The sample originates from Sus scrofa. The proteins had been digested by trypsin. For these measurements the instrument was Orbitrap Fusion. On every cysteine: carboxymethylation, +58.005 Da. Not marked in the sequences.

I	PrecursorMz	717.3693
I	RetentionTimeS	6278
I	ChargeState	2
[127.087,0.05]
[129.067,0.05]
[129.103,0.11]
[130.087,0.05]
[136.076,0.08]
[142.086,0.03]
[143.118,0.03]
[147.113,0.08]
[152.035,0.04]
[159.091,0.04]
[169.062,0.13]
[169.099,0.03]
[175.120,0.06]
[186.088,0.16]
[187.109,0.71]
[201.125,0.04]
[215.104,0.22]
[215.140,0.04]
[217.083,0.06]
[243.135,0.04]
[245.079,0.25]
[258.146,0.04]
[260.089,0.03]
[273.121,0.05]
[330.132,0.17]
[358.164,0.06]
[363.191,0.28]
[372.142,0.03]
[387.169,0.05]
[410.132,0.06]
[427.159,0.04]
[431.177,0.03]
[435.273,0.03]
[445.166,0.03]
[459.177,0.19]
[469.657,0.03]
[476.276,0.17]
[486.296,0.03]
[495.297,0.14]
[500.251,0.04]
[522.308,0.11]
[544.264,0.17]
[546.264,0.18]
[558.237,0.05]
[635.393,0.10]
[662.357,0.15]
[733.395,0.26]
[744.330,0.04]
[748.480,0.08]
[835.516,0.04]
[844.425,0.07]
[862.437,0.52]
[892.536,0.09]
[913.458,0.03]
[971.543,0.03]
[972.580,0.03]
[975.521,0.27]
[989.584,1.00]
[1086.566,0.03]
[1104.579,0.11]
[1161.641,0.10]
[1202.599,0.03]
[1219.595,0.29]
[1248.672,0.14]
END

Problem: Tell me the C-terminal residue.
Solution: Arginine, symbol R.

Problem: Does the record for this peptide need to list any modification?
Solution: None to report.

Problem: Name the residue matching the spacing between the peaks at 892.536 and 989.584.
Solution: Difference 97.048, in line with proline (P) (residue mass 97.053).

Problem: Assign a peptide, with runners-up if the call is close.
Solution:
- GQSGDPGSLLSLFR (very strong)

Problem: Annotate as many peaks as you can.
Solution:
m/z 169.062: b2-NH3
m/z 175.120: y1
m/z 186.088: b2
m/z 258.146: internal-GSL
m/z 260.089: internal-SGD
m/z 273.121: b3
m/z 427.159: b5-H2O
m/z 435.273: y3
m/z 445.166: b5
m/z 486.296: y9-H2O++
m/z 495.297: y9++
m/z 522.308: y4
m/z 635.393: y5
m/z 748.480: y6
m/z 835.516: y7
m/z 892.536: y8
m/z 989.584: y9
m/z 1161.641: y11
m/z 1248.672: y12
Likely also present: DVDEIEAWISEK [z=2] - y1 147.113, b2 215.104, b3 330.132, y3 363.191, b4 459.177, y4 476.276, y5 662.357, y6 733.395, y7 862.437, y8 975.521, y10 1219.595